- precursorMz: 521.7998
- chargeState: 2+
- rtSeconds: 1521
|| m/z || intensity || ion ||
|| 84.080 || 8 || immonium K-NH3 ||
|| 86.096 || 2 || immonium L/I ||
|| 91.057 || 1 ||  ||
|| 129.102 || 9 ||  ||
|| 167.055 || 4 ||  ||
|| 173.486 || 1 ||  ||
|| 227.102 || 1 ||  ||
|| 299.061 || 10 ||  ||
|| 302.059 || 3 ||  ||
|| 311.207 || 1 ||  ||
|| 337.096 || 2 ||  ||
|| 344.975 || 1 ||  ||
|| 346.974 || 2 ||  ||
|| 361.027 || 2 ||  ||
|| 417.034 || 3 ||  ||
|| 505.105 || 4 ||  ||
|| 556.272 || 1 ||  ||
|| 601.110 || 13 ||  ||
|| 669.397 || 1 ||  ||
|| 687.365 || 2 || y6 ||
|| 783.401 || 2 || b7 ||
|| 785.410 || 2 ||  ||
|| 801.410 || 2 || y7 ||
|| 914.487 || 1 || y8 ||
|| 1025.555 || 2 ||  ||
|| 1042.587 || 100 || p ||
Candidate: KINPENSKL - 0.90
Modifications: none
Elemental formula: C45H79N13O15
Monoisotopic mass: 1041.5819 Da
Precursor error: +3.1 ppm
Share of listed intensity explained: 65%
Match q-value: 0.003
Organism: Homo sapiens
Residues whose order the peaks leave open: P4-S7, K8-L9

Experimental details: Biological source: Homo sapiens. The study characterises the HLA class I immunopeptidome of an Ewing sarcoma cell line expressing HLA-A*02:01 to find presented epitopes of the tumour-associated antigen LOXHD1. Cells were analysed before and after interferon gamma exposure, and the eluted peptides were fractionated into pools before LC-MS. Prep note: protease digestion skipped. Acquisition instrument: Orbitrap Fusion.